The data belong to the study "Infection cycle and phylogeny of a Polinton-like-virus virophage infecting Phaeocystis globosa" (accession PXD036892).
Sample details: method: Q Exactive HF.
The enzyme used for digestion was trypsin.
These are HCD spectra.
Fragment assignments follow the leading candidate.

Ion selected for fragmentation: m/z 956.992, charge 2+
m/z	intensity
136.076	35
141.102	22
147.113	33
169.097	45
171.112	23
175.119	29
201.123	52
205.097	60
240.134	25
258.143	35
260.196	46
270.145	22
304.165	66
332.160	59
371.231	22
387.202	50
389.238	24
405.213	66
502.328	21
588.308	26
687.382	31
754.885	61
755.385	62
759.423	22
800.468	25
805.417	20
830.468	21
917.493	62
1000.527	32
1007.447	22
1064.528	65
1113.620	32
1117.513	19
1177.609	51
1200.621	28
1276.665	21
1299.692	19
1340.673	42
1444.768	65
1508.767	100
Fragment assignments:
147.113 y1
260.196 y2
389.238 y3
759.423 y6
830.468 y7
917.493 y8
1064.528 y9
1177.609 y10
1340.673 y11
1508.767 y13
754.885 y13++
805.417 y14++
205.097 b2
304.165 b3
405.213 b4
371.231 y3-H2O
1000.527 y9-CH4SO
1113.620 y10-CH4SO
1444.768 y13-CH4SO
387.202 b4-H2O
141.102 internal PA-CO
169.097 internal PA
201.123 internal VT
240.134 internal GVT-H2O
258.143 internal GVT
270.145 internal TPA
332.160 internal PAY
136.076 immonium Y
755.385 y13++ 13C
Peptide candidates:
1) FGVTPAYLM[Oxidation]SAEQIEIK (99%)
Mods: oxidation on M9
Elemental formula: C87H137N19O27S
Monoisotopic mass: 1911.9652 Da
Matched intensity: 83%
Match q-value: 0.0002
Protein match: glutamate synthase (ferredoxin) (PANT1444_LOCUS3187, A0A7S0E4C7)
Precursor neutral mass: 1911.969 Da